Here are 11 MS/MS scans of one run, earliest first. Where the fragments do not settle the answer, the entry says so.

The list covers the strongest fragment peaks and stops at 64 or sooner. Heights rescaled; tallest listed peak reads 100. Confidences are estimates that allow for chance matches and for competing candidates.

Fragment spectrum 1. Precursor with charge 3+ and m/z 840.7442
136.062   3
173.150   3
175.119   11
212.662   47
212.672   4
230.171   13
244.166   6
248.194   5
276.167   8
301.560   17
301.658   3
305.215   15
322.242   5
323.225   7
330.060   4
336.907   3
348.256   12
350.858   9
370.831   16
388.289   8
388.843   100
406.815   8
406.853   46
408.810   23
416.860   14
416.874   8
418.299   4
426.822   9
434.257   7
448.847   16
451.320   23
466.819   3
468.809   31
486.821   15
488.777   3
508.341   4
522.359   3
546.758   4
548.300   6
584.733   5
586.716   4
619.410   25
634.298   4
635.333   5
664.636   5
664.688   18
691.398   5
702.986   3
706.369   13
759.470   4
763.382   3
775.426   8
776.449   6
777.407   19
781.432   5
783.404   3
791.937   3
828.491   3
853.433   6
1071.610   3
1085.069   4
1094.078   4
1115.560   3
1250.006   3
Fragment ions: {"451.320": "y1 +K(tmtpro)", "522.359": "y2 +A", "619.410": "y3 +P", "434.257": "b1 +(tmtpro)-E", "548.300": "b2 +N", "635.333": "b3 +S", "706.369": "b4 +A", "777.407": "b5 +A", "759.470": "y5-H3PO4", "1071.610": "y8-H3PO4", "691.398": "y11-H3PO4^2", "783.404": "b13-H3PO4^2", "305.215": "tag ion"}
Candidates:
1. (tmtpro)-ENSAAPS(ph)PGRPQSAS(ph)PAK(tmtpro) - 0.95

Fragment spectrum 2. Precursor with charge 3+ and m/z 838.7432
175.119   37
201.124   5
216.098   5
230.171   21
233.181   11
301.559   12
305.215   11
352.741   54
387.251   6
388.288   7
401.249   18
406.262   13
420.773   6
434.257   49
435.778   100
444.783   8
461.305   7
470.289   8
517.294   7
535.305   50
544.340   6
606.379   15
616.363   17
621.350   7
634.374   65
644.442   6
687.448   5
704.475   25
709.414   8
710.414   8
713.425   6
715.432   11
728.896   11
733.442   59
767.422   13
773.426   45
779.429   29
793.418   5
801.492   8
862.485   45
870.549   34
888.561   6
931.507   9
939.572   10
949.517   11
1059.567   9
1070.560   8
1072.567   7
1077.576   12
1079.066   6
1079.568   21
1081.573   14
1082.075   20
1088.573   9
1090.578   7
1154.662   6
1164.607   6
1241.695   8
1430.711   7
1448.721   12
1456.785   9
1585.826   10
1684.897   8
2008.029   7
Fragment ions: {"175.119": "y1 +R", "704.475": "y3 +PK(tmtpro)", "352.741": "y3^2", "434.257": "b1 +(tmtpro)-E", "535.305": "b2 +T", "634.374": "b3 +V", "733.442": "b4 +V", "862.485": "b5 +E", "949.517": "b6 +S", "1077.576": "b7 +Q", "1164.607": "b8 +S", "687.448": "y3-NH3", "387.251": "y4-H3PO4^2", "870.549": "y5-H3PO4", "435.778": "y5-H3PO4^2", "517.294": "b2-H2O", "616.363": "b3-H2O", "715.432": "b4-H2O", "931.507": "b6-H2O", "1059.567": "b7-H2O", "1448.721": "b11-H3PO4", "406.262": "a1", "606.379": "a3", "201.124": "int. TV", "216.098": "int. SQ", "305.215": "tag ion"}
Candidates:
1. (tmtpro)-ETVVESQSSQS(ph)PS(ph)PK(tmtpro)R - 0.85
2. (tmtpro)-ETVVESQSS(ph)QSPS(ph)PK(tmtpro)R - 0.10
Positional isomers that this scan does not fully resolve.

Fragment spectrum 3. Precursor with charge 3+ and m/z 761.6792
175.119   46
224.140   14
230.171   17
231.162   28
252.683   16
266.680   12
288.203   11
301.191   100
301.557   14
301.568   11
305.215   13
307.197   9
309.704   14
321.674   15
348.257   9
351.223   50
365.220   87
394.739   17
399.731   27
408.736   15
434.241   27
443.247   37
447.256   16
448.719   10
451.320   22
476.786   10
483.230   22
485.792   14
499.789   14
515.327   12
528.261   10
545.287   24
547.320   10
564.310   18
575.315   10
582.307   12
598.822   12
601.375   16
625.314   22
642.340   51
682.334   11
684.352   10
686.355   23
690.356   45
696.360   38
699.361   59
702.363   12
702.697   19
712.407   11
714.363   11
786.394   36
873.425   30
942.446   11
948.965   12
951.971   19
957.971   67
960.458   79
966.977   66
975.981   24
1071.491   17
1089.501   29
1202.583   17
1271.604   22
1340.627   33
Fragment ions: {"175.119": "y1 +R", "288.203": "y2 +I", "545.287": "y4 +PC(cam)", "642.340": "y5 +P", "321.674": "y5^2", "786.394": "y7 +SG", "873.425": "y8 +S", "960.458": "y9 +S", "1089.501": "y10 +E", "1202.583": "y11 +L", "231.162": "b1^2 +(tmtpro)-R", "266.680": "b2^2 +A", "528.261": "y4-NH3", "625.314": "y5-NH3", "942.446": "y9-H2O", "1071.491": "y10-H2O", "1271.604": "y12-H3PO4", "515.327": "b2-NH3", "601.375": "b3-H3PO4", "301.191": "b3-H3PO4^2", "365.220": "b4-H3PO4^2", "408.736": "b5-H3PO4^2", "448.719": "b5-H2O^2", "305.215": "tag ion"}
Candidates:
1. (tmtpro)-RAS(ph)QSS(ph)LESSSGPPC(cam)IR - 0.85
2. (tmtpro)-RAS(ph)QS(ph)SLESSSGPPC(cam)IR - 0.15
Positional isomers that this scan does not fully resolve.

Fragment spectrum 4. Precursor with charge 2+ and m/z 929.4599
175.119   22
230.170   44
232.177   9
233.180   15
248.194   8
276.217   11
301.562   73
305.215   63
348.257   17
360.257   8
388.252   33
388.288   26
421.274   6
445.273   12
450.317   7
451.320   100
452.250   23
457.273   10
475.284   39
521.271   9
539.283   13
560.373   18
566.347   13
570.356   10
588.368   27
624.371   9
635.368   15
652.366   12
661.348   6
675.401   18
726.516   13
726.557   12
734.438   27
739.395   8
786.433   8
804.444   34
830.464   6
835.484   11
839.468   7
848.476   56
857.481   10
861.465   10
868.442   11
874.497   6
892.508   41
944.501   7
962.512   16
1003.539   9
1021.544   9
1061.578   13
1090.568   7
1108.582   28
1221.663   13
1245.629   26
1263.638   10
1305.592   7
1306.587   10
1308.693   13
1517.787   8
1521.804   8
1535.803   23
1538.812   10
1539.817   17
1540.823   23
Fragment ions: {"451.320": "y1 +K(tmtpro)", "566.347": "y2 +D", "452.250": "b1 +(tmtpro)-M(ox)", "539.283": "b2 +S", "652.366": "b3 +I", "739.395": "b4 +S", "868.442": "b5 +E", "635.368": "y3-H3PO4", "734.438": "y4-H3PO4", "835.484": "y5-H3PO4", "892.508": "y6-H3PO4", "1021.544": "y7-H3PO4", "1108.582": "y8-H3PO4", "1221.663": "y9-H3PO4", "1308.693": "y10-H3PO4", "475.284": "b2-CH4SO", "521.271": "b2-H2O", "588.368": "b3-CH4SO", "675.401": "b4-CH4SO", "804.444": "b5-CH4SO", "861.465": "b6-CH4SO", "962.512": "b7-CH4SO", "1061.578": "b8-CH4SO", "624.371": "a3", "305.215": "tag ion"}
Candidates:
1. (tmtpro)-M(ox)SISEGTVS(ph)DK(tmtpro) - 0.98

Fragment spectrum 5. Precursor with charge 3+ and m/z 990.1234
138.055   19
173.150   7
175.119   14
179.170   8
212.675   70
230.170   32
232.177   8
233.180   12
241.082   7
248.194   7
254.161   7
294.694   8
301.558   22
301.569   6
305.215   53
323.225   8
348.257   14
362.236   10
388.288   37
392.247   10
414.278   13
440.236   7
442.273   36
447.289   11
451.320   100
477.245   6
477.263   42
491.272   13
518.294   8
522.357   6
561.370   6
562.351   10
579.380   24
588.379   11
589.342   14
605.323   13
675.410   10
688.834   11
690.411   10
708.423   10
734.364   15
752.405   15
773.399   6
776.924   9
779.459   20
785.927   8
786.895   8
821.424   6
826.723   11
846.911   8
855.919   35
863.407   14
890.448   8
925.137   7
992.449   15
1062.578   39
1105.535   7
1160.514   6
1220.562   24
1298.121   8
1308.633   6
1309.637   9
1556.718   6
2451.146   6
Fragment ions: {"451.320": "y1 +K(tmtpro)", "579.380": "y2 +Q", "708.423": "y3 +E", "779.459": "y4 +A", "1062.578": "y7 +PGE", "362.236": "b1 +(tmtpro)-G", "477.263": "b2 +D", "605.323": "b3 +Q", "734.364": "b4 +E", "863.407": "b5 +E", "992.449": "b6 +E", "1105.535": "b7 +L", "1220.562": "b8 +D", "688.834": "b9^2 +R", "786.895": "b11^2 +PV", "561.370": "y2-H2O", "562.351": "y2-NH3", "690.411": "y3-H2O", "305.215": "tag ion"}
Candidates:
1. (tmtpro)-GDQEEELDRPVS(ph)S(ph)PGEAEQK(tmtpro) - 0.99

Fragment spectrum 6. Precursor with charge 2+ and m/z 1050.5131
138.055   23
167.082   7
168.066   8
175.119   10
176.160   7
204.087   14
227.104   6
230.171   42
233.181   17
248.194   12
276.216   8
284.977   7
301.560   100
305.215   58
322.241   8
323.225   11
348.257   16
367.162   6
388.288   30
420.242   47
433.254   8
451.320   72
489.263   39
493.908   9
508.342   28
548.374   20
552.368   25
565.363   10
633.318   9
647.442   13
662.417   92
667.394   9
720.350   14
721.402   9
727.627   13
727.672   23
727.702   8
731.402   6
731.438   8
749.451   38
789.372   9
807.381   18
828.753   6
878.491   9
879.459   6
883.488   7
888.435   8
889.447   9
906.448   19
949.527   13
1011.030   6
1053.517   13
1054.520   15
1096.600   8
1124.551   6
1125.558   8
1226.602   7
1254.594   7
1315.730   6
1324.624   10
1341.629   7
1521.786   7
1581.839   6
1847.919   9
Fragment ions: {"451.320": "y1 +K(tmtpro)", "508.342": "y2 +G", "565.363": "y3 +G", "662.417": "y4 +P", "749.451": "y5 +S", "878.491": "y6 +E", "949.527": "y7 +A", "1096.600": "y8 +F", "420.242": "b1 +(tmtpro)-D", "731.438": "y5-H2O", "489.263": "b2-H3PO4", "633.318": "b4-H3PO4", "720.350": "b5-H3PO4", "807.381": "b6-H3PO4", "906.448": "b7-H3PO4", "1053.517": "b8-H3PO4", "1124.551": "b9-H3PO4", "305.215": "tag ion", "1054.520": "b8-H3PO4 iso1"}
Candidates:
1. (tmtpro)-DS(ph)GSSSVFAESPGGK(tmtpro) - 0.45
2. (tmtpro)-DSGS(ph)SSVFAESPGGK(tmtpro) - 0.25
3. (tmtpro)-DSGSS(ph)SVFAESPGGK(tmtpro) - 0.15
4. (tmtpro)-DSGSSS(ph)VFAESPGGK(tmtpro) - 0.10
Positional isomers that this scan does not fully resolve.

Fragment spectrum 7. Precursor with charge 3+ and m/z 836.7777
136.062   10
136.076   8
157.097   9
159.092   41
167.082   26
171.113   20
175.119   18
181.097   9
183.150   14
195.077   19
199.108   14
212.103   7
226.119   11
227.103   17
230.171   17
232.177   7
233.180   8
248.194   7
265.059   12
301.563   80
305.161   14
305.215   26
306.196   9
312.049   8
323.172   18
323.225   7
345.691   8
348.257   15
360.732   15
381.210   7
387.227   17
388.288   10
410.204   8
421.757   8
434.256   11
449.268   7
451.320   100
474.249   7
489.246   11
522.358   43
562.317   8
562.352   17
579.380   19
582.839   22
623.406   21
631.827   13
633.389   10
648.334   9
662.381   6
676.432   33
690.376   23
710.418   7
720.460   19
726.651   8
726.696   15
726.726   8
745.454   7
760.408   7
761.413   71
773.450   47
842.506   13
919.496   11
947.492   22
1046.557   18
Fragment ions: {"451.320": "y1 +K(tmtpro)", "579.380": "y2 +Q", "676.432": "y3 +P", "631.827": "y8^2", "434.256": "b1 +(tmtpro)-E", "562.317": "b2 +Q", "690.376": "b3 +Q", "761.413": "b4 +A", "947.492": "b5 +W", "1046.557": "b6 +V", "562.352": "y2-NH3", "745.454": "y4-H3PO4", "842.506": "y5-H3PO4", "421.757": "y5-H3PO4^2", "582.839": "y8-H3PO4^2", "662.381": "a3", "919.496": "a5", "323.172": "int. PPQ", "410.204": "int. SPPQ", "159.092": "imm. W", "305.215": "tag ion"}
Candidates:
1. (tmtpro)-EQQAWVISPPQPS(ph)PQK(tmtpro) - 0.99

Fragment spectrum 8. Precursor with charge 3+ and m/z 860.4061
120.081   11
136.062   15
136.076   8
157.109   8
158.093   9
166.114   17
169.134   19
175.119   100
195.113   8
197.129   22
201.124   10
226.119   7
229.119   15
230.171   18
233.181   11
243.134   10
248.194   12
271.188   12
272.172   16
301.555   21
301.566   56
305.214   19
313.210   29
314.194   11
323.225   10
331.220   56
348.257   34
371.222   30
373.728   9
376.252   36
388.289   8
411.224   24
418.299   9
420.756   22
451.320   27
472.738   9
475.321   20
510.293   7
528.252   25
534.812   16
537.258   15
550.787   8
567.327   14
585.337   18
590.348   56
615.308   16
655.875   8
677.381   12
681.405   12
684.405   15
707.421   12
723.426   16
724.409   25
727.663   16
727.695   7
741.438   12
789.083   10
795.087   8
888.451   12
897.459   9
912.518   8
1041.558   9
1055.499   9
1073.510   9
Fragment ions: {"175.119": "y1 +R", "331.220": "y2 +R", "166.114": "y2^2", "741.438": "y6", "371.222": "y6^2", "420.756": "y7^2 +V", "534.812": "y9^2 +VE", "655.875": "y11^2 +IE", "376.252": "b1 +(tmtpro)-A", "475.321": "b2 +V", "590.348": "b3 +D", "677.381": "b4 +S", "157.109": "y1-H2O", "158.093": "y1-NH3", "313.210": "y2-H2O", "314.194": "y2-NH3", "723.426": "y6-H2O", "724.409": "y6-NH3", "348.257": "a1", "169.134": "int. VP-CO", "197.129": "int. VP", "201.124": "int. EV-CO", "229.119": "int. EV", "243.134": "int. EI", "411.224": "int. PVVD", "567.327": "int. PVVDR", "305.214": "tag ion"}
Candidates:
1. (tmtpro)-AVDSS(ph)S(ph)EEIEVEVPVVDRR - 0.90
2. (tmtpro)-AVDS(ph)S(ph)SEEIEVEVPVVDRR - 0.05
Positional isomers that this scan does not fully resolve.

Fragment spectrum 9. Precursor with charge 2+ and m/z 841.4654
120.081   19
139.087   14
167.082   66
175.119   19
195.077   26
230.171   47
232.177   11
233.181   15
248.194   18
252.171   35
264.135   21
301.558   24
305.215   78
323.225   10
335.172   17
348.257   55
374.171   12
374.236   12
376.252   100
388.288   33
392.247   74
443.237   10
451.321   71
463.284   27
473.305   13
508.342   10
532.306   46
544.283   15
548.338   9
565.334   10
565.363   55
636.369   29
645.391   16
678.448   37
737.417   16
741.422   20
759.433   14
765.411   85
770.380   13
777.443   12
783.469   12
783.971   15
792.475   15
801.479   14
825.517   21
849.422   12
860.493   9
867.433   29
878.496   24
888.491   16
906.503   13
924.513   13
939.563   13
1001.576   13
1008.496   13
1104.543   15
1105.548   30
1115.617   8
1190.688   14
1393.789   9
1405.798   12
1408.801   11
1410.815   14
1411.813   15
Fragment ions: {"451.321": "y1 +K(tmtpro)", "565.363": "y2 +N", "678.448": "y3 +L", "825.517": "y4 +F", "939.563": "y5 +N", "376.252": "b1 +(tmtpro)-A", "463.284": "b2 +S", "548.338": "y2-NH3", "532.306": "b3-H3PO4", "645.391": "b4-H3PO4", "759.433": "b5-H3PO4", "906.503": "b6-H3PO4", "348.257": "a1", "792.475": "p-H3PO4^2", "120.081": "imm. F", "305.215": "tag ion"}
Candidates:
1. (tmtpro)-ASS(ph)LNFLNK(tmtpro) - 0.99

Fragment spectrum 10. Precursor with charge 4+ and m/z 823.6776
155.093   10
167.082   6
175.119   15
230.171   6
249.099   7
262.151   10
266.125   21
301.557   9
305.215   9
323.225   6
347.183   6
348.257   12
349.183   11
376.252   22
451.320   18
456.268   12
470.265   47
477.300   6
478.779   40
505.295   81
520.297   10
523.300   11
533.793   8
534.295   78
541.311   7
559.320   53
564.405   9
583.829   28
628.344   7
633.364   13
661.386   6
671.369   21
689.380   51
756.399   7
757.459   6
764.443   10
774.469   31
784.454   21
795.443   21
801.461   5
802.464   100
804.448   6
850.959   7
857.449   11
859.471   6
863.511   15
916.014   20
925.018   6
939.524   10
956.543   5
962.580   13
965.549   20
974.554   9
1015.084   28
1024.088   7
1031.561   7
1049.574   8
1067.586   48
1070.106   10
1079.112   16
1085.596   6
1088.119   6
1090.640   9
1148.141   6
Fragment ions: {"175.119": "y1 +R", "262.151": "y2 +S", "349.183": "y3 +S", "559.320": "y5 +PL", "376.252": "b1 +(tmtpro)-A", "505.295": "b2 +E", "689.380": "b4 +PS", "802.464": "b5 +L", "939.524": "b6 +H", "470.265": "b6^2", "1067.586": "b7 +Q", "534.295": "b7^2", "583.829": "b8^2 +V", "633.364": "b9^2 +V", "541.311": "y5-H2O", "628.344": "y6-H3PO4", "756.399": "y7-H3PO4", "857.449": "y8-H3PO4", "671.369": "b4-H2O", "784.454": "b5-H2O", "1049.574": "b7-H2O", "1015.084": "b16-H3PO4^2", "348.257": "a1", "477.300": "a2", "661.386": "a4", "774.469": "a5", "266.125": "int. HQ", "305.215": "tag ion"}
Candidates:
1. (tmtpro)-AEPSLHQVVLQPSRLS(ph)PLTQS(ph)PLSSR - 0.75
2. (tmtpro)-AEPSLHQVVLQPS(ph)RLSPLTQS(ph)PLSSR - 0.20
Positional isomers that this scan does not fully resolve.

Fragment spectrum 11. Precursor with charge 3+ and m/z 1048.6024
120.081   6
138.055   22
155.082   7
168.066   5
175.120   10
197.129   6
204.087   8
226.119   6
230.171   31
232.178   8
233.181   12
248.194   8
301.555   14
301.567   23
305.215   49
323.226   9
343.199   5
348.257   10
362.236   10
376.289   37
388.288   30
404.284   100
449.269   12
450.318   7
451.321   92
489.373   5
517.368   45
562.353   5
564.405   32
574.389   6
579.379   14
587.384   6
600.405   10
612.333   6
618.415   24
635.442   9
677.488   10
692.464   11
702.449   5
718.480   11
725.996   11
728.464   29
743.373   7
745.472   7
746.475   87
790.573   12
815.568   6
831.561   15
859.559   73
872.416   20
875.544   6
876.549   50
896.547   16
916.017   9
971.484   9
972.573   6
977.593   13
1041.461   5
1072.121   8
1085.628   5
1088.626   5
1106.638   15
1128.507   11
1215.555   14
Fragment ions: {"451.321": "y1 +K(tmtpro)", "579.379": "y2 +Q", "692.464": "y3 +L", "876.549": "y5 +PS", "977.593": "y6 +T", "1106.638": "y7 +E", "896.547": "y11^2", "404.284": "b1 +(tmtpro)-V", "517.368": "b2 +I", "618.415": "b3 +T", "746.475": "b4 +Q", "859.559": "b5 +I", "562.353": "y2-NH3", "1088.626": "y7-H2O", "600.405": "b3-H2O", "728.464": "b4-H2O", "376.289": "a1", "489.373": "a2", "718.480": "a4", "831.561": "a5", "155.082": "int. PG", "226.119": "int. PGA", "343.199": "int. ITQ", "587.384": "int. PGK(tmtpro)", "305.215": "tag ion"}
Candidates:
1. (tmtpro)-VITQIPGATS(ph)PGK(tmtpro)VETPSLQK(tmtpro) - 0.75
2. (tmtpro)-VITQIPGAT(ph)SPGK(tmtpro)VETPSLQK(tmtpro) - 0.25
Positional isomers that this scan does not fully resolve.

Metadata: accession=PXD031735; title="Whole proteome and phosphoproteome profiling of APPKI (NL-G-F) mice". The biological material was derived from Mus musculus. Brain proteome and phosphoproteome of APP knock-in (NL-G-F) mice were profiled with TMT labelling and compared with wild type controls to understand molecular changes in amyloid pathology. Sample details: material: brain. Proteins were digested with trypsin. Mass spectrometer Q Exactive HF, fragmentation HCD.